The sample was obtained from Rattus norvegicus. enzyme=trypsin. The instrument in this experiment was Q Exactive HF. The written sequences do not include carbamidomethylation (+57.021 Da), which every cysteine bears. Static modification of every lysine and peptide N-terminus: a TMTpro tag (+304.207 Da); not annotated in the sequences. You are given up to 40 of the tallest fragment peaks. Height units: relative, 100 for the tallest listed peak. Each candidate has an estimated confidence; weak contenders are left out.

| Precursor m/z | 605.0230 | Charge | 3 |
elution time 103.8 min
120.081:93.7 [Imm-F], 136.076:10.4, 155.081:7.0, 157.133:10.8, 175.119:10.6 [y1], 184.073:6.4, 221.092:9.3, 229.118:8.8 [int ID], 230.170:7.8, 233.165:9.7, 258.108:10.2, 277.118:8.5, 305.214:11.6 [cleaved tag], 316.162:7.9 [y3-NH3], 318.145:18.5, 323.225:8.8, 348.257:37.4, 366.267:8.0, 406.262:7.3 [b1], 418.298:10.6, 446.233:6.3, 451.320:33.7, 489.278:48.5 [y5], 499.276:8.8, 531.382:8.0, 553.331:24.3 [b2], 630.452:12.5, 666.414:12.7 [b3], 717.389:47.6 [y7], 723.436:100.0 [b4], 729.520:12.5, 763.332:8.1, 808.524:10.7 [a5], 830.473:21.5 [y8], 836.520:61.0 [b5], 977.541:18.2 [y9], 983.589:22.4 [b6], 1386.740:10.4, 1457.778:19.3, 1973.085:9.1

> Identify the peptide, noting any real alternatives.
TFIGIFLIDGVTGR
Conf.: very high
Other candidates: none

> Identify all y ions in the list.
y1, y5, y7, y8 and y9.

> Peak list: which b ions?
b1, b2, b3, b4, b5 and b6.